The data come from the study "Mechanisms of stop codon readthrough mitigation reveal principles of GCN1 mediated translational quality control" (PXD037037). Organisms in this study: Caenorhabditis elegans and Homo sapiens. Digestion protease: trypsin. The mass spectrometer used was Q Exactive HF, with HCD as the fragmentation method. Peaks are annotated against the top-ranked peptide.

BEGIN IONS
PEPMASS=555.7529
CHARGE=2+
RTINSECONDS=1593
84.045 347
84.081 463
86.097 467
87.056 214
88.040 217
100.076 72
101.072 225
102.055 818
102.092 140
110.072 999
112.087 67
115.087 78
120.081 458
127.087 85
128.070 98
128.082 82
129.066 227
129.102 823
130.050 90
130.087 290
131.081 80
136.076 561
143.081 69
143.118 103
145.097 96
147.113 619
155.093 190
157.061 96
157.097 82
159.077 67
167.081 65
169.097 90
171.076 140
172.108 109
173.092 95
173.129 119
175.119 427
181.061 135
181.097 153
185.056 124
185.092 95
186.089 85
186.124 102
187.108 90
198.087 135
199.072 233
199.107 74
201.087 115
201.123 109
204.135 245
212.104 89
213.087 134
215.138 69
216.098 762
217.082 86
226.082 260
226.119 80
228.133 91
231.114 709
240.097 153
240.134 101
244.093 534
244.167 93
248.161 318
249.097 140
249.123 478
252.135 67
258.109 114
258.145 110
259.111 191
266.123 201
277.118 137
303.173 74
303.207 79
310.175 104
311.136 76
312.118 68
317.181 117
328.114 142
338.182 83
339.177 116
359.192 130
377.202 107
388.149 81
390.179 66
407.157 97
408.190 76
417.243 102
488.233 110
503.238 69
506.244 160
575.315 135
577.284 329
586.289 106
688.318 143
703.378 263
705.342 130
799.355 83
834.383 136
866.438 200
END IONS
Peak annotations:
129.102 y1-H2O
102.055 a1
147.113 y1
249.123 a2
84.081 K-NH3 immonium
120.081 F immonium
84.045 E-H2O immonium
577.284 y5
248.161 y2
130.087 y1-NH3
101.072 Q immonium
259.111 b2-H2O
506.244 y4
688.318 y6-NH3
277.118 b2
834.383 y7
359.192 y3-H2O
705.342 y6
488.233 y4-H2O
377.202 y3
388.149 b3-H2O
Candidates, best first:
1. EFEQAEETK | very high, 99%
Modifications: none
Molecular formula: C47H71N11O20
Calculated monoisotopic mass: 1109.4877 Da
Mass error: +3.2 ppm
Intensity explained: 34%
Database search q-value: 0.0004
From protein: Luc7-like protein 3 (luc-7l3, Q8ITY5)
Residues: 248-256
Species: Caenorhabditis elegans
Measured neutral mass: 1109.491 Da
Order not fixed by the main ion series: E1-F2